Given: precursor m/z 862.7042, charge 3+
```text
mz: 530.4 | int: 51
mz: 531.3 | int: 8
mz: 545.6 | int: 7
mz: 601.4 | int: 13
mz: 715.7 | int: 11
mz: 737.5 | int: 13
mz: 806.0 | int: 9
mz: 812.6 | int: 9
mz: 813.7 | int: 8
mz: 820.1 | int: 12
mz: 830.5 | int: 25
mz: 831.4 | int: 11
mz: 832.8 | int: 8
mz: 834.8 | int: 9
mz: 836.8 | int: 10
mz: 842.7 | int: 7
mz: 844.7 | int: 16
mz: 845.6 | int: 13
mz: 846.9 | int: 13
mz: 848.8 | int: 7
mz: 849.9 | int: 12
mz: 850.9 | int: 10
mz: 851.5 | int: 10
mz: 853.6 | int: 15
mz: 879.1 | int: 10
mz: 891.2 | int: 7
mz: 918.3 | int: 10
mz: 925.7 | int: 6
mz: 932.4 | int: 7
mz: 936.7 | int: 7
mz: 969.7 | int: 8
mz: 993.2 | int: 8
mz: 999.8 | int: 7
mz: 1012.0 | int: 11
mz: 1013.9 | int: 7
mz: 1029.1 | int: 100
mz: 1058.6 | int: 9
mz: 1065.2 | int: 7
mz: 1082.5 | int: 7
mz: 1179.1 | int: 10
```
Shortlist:
1. VM(+15.99)AEIN(+0.98)GGEFNDYADIDNAPEER - favoured
Measured neutral mass: 2585.091 Da
Identified fragments: {"y4": 530.4, "y4 M+1": 531.3, "y5": 601.4, "y7": 830.5, "y7 M+1": 831.4, "y14²⁺": 834.8, "b16²⁺": 879.1, "b17²⁺": 936.7, "y18²⁺": 1013.9, "b19²⁺": 1029.1, "y9": 1058.6}

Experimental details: Species in the dataset: Bathymodiolus thermophilus and Bathymodiolus azoricus. Conditions of this sample: material: gill tissue. Peptides were generated by digestion with trypsin. Low-resolution MS/MS; allow 0.5 m/z on fragment masses.